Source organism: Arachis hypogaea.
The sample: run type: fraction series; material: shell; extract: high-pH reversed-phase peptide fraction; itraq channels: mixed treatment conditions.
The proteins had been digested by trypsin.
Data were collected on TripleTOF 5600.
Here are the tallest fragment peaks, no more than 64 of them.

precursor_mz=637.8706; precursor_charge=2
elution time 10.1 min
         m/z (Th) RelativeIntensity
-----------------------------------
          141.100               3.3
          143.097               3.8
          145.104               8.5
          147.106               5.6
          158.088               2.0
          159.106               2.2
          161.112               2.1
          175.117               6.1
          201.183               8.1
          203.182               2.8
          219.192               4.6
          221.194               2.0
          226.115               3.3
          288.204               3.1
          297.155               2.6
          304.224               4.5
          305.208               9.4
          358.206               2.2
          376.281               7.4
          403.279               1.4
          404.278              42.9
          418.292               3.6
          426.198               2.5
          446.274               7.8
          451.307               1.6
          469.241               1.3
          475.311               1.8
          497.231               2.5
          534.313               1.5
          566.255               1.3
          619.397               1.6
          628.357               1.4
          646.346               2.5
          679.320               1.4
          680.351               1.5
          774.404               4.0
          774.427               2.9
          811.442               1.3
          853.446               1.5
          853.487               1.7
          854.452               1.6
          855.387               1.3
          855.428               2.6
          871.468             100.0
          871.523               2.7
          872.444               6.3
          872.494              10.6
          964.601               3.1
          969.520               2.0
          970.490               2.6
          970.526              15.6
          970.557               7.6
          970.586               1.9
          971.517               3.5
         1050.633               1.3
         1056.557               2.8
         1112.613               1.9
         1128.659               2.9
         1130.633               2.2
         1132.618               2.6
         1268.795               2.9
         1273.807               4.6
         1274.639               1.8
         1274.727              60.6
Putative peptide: [iTRAQ8plex]-VPGAAEASIR
Certainty: 98%
Modified residues: an iTRAQ 8-plex tag on the N-terminus; Calculated monoisotopic mass: 1273.7297 Da; Intensity explained: 63%; Bond coverage: 6 of 9; Observed mass: 1273.727 Da; Order taken from the database: G3-A4, A5-E6, A7-S8
Peak identities:
y9	871.47
precursor	1274.73
b1	404.28
whole tag	305.21
y4	446.27
a1	376.28
y1	175.12
y8	774.40
internal-PGA	226.12
y2	288.20
internal-PGAA	297.16
internal-PGAAEA	497.23
internal-PGAAE	426.20
y6	646.35
y3-NH3	358.21
b8-H2O	969.52
y9-NH3	854.45
y9-H2O	853.45
b6-H2O	811.44